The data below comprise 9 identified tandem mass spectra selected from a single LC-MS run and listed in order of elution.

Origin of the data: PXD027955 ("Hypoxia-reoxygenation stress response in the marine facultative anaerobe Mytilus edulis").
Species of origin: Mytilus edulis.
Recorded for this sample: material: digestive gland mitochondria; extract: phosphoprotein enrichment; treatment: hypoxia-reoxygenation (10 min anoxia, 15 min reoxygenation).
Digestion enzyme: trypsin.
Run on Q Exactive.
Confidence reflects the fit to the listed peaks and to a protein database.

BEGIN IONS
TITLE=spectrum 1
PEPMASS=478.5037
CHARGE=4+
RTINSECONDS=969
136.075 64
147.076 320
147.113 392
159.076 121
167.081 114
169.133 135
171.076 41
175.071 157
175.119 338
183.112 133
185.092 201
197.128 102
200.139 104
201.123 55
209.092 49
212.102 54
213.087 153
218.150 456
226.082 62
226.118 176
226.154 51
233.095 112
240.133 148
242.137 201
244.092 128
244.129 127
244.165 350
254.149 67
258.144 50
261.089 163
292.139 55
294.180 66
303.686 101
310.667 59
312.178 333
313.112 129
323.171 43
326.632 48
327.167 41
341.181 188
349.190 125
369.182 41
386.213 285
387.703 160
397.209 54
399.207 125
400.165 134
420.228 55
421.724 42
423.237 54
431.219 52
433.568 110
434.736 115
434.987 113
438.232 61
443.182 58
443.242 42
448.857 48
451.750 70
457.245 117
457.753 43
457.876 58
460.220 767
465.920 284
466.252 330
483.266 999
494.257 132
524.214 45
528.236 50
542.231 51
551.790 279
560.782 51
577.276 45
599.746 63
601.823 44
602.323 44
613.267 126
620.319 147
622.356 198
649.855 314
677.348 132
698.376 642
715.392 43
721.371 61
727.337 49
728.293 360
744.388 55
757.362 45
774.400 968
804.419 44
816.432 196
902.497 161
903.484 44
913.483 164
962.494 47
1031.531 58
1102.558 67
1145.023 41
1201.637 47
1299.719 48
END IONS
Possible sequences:
1. SSPDKPPVAEKPGHPPNR via the M+1 peak (confident, 99%)
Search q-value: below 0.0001 | Precursor neutral mass: 1909.986 Da (M+1 peak)
Identified fragments: 175.119 y1, 386.213 y3, 483.266 y4, 242.137 y4++, 620.319 y5, 310.667 y5++, 677.348 y6, 774.400 y7, 387.703 y7++, 902.497 y8, 451.750 y8++, 1031.531 y9, 551.790 y10++, 1201.637 y11, 649.855 y12++, 433.568 y12+++, 698.376 y13++, 465.920 y13+++, 434.736 y16++++, 175.071 b2, 147.076 a2, 244.129 a3, 167.081 int SP-H2O, 169.133 int PV-CO, 185.092 int SP, 197.128 int PV, 212.102 int PN, 213.087 int PD, 226.154 int KP, 240.133 int EK-H2O, 258.144 int EK, 292.139 int PGH, 294.180 int PPV, 341.181 int PDK, 397.209 int PVAE, 438.232 int PDKP, 494.257 int PPVAE, 622.356 int PPVAEK, 434.987 y16++++ M+1, 466.252 y13+++ M+1

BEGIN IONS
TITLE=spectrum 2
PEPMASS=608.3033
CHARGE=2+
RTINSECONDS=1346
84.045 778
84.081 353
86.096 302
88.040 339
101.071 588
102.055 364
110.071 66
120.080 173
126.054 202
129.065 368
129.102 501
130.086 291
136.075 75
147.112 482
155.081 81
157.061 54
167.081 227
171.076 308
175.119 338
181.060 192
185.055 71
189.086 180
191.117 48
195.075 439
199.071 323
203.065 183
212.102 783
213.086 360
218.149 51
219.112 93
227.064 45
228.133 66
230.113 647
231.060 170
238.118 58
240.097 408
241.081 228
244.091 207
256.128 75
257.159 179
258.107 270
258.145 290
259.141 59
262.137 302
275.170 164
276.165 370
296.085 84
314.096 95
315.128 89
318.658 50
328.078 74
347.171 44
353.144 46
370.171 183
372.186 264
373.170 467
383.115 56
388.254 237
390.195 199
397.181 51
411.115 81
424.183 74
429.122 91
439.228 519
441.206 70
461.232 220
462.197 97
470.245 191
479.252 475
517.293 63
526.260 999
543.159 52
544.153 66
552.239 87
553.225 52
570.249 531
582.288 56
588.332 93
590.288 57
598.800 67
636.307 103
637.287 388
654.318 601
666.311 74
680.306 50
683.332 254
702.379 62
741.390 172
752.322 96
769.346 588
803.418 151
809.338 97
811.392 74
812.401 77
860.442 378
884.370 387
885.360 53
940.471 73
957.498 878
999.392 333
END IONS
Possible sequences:
1. QEPGTNAEIQK via the M+1 peak (confident, 99%)
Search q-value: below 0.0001 | Precursor neutral mass: 1214.592 Da (M+1 peak)
Identified fragments: 147.112 y1, 275.170 y2, 388.254 y3, 517.293 y4, 588.332 y5, 702.379 y6, 803.418 y7, 860.442 y8, 957.498 y9, 479.252 y9++, 258.107 b2, 129.102 y1-H2O, 130.086 y1-NH3, 257.159 y2-H2O, 258.145 y2-NH3, 940.471 y9-NH3, 470.245 y9-H2O++, 240.097 b2-H2O, 241.081 b2-NH3, 680.306 b7-H2O, 809.338 b8-H2O, 101.071 a1, 230.113 a2, 598.800 precursor-H2O++, 238.118 int PGT-H2O, 256.128 int PGT, 315.128 int NAE, 370.171 int PGTN, 441.206 int PGTNA, 570.249 int PGTNAE, 84.045 immonium E-H2O, 84.081 immonium K-NH3, 86.096 immonium L/I, 102.055 immonium E

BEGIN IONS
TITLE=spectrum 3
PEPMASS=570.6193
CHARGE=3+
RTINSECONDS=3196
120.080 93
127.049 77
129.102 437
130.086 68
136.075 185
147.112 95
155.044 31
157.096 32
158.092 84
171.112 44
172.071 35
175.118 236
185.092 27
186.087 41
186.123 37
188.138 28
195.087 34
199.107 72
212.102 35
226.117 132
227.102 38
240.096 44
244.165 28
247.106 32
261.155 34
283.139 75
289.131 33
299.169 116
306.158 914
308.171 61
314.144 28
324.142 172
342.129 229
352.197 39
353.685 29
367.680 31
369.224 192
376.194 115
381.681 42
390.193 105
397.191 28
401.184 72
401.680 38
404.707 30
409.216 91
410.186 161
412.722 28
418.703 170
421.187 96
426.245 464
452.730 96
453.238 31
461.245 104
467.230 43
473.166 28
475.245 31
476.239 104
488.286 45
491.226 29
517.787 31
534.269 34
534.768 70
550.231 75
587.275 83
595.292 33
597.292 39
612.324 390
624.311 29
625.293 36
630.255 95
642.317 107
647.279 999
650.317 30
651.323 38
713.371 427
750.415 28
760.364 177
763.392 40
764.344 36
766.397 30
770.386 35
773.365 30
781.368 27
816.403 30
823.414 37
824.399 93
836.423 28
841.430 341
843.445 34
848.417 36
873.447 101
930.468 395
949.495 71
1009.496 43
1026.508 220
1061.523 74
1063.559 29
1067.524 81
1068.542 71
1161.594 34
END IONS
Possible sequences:
1. GNKENVHGLIPEDMR via the M+1 peak (confident, 99%)
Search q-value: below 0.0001 | Precursor neutral mass: 1708.836 Da (M+1 peak)
Identified fragments: 175.118 y1, 306.158 y2, 421.187 y3, 550.231 y4, 647.279 y5, 324.142 y5++, 760.364 y6, 873.447 y7, 930.468 y8, 1067.524 y9, 534.269 y9++, 172.071 b2, 642.317 b6, 390.193 b7++, 418.703 b8++, 475.245 b9++, 158.092 y1-NH3, 289.131 y2-NH3, 630.255 y5-NH3, 155.044 b2-NH3, 283.139 b3-NH3, 624.311 b6-H2O, 625.293 b6-NH3, 381.681 b7-NH3++, 410.186 b8-NH3++, 171.112 int GL, 195.087 int HG, 199.107 int PE-CO, 227.102 int PE, 308.171 int HGL, 342.129 int PED, 473.166 int PEDM, 534.768 y9++ M+1

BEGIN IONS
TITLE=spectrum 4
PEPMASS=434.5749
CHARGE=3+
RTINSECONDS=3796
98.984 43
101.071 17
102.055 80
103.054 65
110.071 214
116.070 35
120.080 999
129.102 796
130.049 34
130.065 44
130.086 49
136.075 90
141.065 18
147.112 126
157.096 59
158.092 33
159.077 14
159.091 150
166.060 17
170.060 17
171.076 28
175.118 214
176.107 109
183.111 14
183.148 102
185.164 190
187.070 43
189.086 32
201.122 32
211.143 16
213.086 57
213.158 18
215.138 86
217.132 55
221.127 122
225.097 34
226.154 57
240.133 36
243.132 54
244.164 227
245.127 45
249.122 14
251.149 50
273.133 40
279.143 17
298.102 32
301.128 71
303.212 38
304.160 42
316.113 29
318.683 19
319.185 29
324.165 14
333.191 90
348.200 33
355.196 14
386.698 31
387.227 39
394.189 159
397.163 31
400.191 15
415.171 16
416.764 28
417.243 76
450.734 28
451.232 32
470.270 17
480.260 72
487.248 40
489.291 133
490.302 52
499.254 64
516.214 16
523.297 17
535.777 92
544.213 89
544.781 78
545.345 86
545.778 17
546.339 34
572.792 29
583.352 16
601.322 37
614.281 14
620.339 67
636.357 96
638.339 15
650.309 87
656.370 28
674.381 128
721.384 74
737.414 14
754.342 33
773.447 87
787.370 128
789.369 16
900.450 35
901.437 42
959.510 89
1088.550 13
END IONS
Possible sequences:
1. VLEGEVEKLER via the M+1 peak (confident, 99%)
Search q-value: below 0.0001 | Precursor neutral mass: 1300.703 Da (M+1 peak)
Identified fragments: 175.118 y1, 304.160 y2, 417.243 y3, 674.381 y5, 773.447 y6, 387.227 y6++, 959.510 y8, 480.260 y8++, 1088.550 y9, 544.781 y9++, 601.322 y10++, 213.158 b2, 158.092 y1-NH3, 656.370 y5-H2O, 535.777 y9-H2O++, 185.164 a2, 102.055 immonium E

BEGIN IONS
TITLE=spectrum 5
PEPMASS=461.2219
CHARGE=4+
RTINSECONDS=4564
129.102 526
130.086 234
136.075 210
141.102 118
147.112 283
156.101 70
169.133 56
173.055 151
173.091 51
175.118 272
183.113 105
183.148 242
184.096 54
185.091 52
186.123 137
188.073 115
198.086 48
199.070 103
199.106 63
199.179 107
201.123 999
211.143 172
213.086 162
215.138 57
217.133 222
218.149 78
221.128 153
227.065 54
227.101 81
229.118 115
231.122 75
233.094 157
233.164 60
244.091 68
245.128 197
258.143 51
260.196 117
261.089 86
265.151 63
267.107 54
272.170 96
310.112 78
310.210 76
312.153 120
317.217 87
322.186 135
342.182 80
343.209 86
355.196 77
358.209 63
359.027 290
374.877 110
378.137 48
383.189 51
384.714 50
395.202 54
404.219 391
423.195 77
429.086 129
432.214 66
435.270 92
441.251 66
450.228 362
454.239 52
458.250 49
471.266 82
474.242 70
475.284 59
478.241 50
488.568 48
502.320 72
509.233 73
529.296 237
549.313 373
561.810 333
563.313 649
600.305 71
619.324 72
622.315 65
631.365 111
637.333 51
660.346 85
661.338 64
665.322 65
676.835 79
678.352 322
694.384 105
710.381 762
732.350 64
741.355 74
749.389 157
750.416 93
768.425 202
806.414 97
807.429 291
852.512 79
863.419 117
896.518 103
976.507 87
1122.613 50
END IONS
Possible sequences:
1. DLMEDDPEKHEELLK via the M+1 peak (confident, 99%)
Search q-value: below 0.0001 | Precursor neutral mass: 1840.858 Da (M+1 peak)
Identified fragments: 147.112 y1, 260.196 y2, 502.320 y4, 631.365 y5, 768.425 y6, 384.714 y6++, 896.518 y7, 1122.613 y9, 561.810 y9++, 374.877 y9+++, 619.324 y10++, 676.835 y11++, 741.355 y12++, 863.419 y14++, 432.214 y14++++, 229.118 b2, 129.102 y1-H2O, 130.086 y1-NH3, 750.416 y6-H2O, 732.350 y12-H2O++, 201.123 a2, 355.196 int PEK, 395.202 int EKH, 509.233 int HEEL

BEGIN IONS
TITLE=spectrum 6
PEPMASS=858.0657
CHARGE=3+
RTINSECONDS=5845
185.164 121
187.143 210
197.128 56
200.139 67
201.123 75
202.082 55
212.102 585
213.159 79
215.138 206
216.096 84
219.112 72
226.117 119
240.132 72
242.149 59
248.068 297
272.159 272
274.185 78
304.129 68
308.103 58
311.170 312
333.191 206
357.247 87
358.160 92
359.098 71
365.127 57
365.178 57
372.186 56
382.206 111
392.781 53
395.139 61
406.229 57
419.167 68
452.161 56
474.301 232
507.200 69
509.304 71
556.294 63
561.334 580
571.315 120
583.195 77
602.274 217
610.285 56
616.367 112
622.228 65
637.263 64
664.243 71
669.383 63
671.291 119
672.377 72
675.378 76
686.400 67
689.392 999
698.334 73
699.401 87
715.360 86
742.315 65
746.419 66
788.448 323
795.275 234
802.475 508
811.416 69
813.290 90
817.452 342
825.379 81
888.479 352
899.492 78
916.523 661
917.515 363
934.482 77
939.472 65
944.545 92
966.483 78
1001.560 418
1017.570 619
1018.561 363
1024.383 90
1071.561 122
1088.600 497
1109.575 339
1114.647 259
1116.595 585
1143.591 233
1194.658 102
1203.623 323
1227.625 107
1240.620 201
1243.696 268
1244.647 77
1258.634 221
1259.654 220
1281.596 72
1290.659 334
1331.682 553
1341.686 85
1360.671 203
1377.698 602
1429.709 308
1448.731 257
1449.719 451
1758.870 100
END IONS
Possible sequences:
1. SC(+57.02)FGMTEPNVASSDATNIQSSIVR via the M+1 peak (confident, 99%)
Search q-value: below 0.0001 | Precursor neutral mass: 2571.175 Da (M+1 peak)
Identified fragments: 274.185 y2, 474.301 y4, 561.334 y5, 689.392 y6, 802.475 y7, 916.523 y8, 1017.570 y9, 1088.600 y10, 1203.623 y11, 1290.659 y12, 1377.698 y13, 1448.731 y14, 1758.870 y17, 248.068 b2, 395.139 b3, 452.161 b4, 583.195 b5, 813.290 b7, 1024.383 b9, 672.377 y6-NH3, 899.492 y8-NH3, 1071.561 y10-NH3, 1360.671 y13-NH3, 795.275 b7-H2O, 311.170 int PNV, 365.127 int C(+57.02)FG, 372.186 int NVAS, 382.206 int PNVA

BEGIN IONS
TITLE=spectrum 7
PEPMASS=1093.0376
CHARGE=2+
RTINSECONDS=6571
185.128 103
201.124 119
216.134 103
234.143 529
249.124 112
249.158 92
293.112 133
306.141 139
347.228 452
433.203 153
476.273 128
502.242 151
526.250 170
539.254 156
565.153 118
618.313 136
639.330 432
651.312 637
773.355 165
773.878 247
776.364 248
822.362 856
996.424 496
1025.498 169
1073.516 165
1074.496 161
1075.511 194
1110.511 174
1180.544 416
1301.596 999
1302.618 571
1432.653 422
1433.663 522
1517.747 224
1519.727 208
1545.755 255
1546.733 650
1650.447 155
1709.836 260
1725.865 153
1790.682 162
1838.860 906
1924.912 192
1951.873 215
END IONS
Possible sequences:
1. FETGNARPAEIDMLYELSK via the M+1 peak (probable, 90%)
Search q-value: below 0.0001 | Precursor neutral mass: 2184.061 Da (M+1 peak)
Identified fragments: 234.143 y2, 347.228 y3, 476.273 y4, 639.330 y5, 776.364 b7, 1073.516 b10, 1301.596 b12, 651.312 b12++, 1432.653 b13, 1545.755 b14, 216.134 y2-H2O, 249.124 a2, 1517.747 a14, 526.250 int PAEID, 1433.663 b13 M+1

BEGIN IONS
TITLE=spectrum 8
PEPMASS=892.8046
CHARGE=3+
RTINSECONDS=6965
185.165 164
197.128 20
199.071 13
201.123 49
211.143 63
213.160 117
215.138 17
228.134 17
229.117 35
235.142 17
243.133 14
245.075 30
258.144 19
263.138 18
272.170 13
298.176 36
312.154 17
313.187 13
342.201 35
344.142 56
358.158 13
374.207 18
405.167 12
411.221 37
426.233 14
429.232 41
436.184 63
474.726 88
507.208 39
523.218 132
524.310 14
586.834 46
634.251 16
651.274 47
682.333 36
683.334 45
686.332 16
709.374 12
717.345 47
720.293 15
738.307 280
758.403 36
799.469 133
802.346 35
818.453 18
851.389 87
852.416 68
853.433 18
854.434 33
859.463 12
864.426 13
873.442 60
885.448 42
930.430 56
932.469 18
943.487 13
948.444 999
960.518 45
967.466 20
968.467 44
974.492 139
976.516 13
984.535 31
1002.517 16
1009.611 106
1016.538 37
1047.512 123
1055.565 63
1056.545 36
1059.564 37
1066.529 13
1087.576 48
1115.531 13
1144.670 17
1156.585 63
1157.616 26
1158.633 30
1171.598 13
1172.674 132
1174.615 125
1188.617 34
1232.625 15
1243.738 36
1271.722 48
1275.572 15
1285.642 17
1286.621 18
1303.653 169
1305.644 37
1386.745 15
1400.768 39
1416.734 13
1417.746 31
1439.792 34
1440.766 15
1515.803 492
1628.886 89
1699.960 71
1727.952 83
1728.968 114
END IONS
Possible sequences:
1. VLESITRPIYVEDIVPISQSC(+57.02)EK via the M+1 peak (confident, 99%)
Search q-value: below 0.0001 | Precursor neutral mass: 2675.392 Da (M+1 peak)
Identified fragments: 436.184 y3, 523.218 y4, 651.274 y5, 738.307 y6, 851.389 y7, 948.444 y8, 474.726 y8++, 1047.512 y9, 213.160 b2, 342.201 b3, 429.232 b4, 799.469 b7, 1009.611 b9, 1172.674 b10, 586.834 b10++, 1271.722 b11, 1400.768 b12, 1515.803 b13, 758.403 b13++, 1628.886 b14, 1727.952 b15, 258.144 y2-H2O, 634.251 y5-NH3, 720.293 y6-H2O, 930.430 y8-H2O, 411.221 b4-H2O, 524.310 b5-H2O, 185.165 a2, 1144.670 a10, 1243.738 a11, 1699.960 a15, 197.128 int VP, 201.123 int SI, 211.143 int PI, 215.138 int IT, 229.117 int VE, 235.142 int YV-CO, 243.133 int LE, 245.075 int ED, 263.138 int YV, 298.176 int PIS, 344.142 int VED, 358.158 int EDI, 374.207 int PIY, 426.233 int PISQ, 507.208 int YVED, 717.345 int PIYVED, 1728.968 b15 M+1

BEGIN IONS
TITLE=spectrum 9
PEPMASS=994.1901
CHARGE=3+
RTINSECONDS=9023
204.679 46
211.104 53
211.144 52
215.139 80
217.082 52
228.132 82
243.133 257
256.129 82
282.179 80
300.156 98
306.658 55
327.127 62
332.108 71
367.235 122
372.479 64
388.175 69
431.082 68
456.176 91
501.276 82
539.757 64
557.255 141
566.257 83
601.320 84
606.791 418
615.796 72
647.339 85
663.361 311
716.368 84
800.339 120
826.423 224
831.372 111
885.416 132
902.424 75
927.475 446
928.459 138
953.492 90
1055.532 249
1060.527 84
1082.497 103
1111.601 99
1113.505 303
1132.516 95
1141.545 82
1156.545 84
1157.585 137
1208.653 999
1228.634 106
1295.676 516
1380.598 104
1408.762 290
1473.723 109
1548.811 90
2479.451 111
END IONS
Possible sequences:
1. EGIISTDDAQTVLEVLSPAITYTSVQTK via the M+1 peak (probable, 90%)
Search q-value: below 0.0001 | Precursor neutral mass: 2979.548 Da (M+1 peak)
Identified fragments: 663.361 y6, 826.423 y7, 927.475 y8, 1111.601 y10, 1208.653 y11, 1295.676 y12, 1408.762 y13, 300.156 b3, 601.320 b6, 831.372 b8, 902.424 b9, 1113.505 b11-H2O, 215.139 int IT, 217.082 int TD, 228.132 int VQ, 243.133 int LE, 256.129 int SPA, 282.179 int PAI, 332.108 int TDD, 647.339 int PAITYT